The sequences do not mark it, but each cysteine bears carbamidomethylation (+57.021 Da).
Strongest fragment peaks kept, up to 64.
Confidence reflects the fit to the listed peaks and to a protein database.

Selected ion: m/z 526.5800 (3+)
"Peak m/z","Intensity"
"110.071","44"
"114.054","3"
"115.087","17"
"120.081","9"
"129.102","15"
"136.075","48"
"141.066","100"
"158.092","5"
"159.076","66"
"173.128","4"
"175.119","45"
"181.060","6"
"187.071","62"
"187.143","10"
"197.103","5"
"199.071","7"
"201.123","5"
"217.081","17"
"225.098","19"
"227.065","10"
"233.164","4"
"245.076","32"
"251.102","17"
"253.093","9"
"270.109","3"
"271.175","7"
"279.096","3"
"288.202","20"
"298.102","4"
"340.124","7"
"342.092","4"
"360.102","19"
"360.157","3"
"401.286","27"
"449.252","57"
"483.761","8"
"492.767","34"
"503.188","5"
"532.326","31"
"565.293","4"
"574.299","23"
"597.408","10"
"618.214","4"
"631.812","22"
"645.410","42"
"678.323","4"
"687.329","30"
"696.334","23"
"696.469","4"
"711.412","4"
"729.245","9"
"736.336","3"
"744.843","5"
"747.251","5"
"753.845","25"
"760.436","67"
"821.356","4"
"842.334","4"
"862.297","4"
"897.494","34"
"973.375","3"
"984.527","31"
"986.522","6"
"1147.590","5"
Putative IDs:
* ADEDYSHDLMLLR (prob. 99%)
Mods: none | Calculated mass: 1576.7192 Da | Mass error: -0.6 ppm | Intensity explained: 79% | Protein match: Kallikrein-1 (KLK1, P06870) | Position in protein: 113-125
Peak identities: immonium H 110.071; immonium Y 136.075; y(1)-NH3 158.092; a(2) 159.076; y(1) 175.119; b(2) 187.071; internal SH-CO 197.103; internal DE-CO 217.081; internal SH 225.098; internal DE-H2O 227.065; internal DE 245.076; internal YS 251.102; internal HD 253.093; y(2)-NH3 271.175; internal DY 279.096; y(2) 288.202; b(3)-H2O 298.102; internal SHD 340.124; internal DED-H2O 342.092; internal DED 360.102; internal DLM 360.157; y(3) 401.286; y(7)^2 449.252; y(8)-H2O^2 483.761; y(8)^2 492.767; internal DYSH 503.188; y(4) 532.326; y(9)-H2O^2 565.293; y(9)^2 574.299; y(10)^2 631.812; y(5) 645.410; y(11)-H2O^2 687.329; y(11)^2 696.334; y(12)-H2O^2 744.843; y(12)^2 753.845; y(6) 760.436; y(7) 897.494; y(8) 984.527; y(9) 1147.590

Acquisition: Species: Homo sapiens. Fragmentation was carried out by HCD.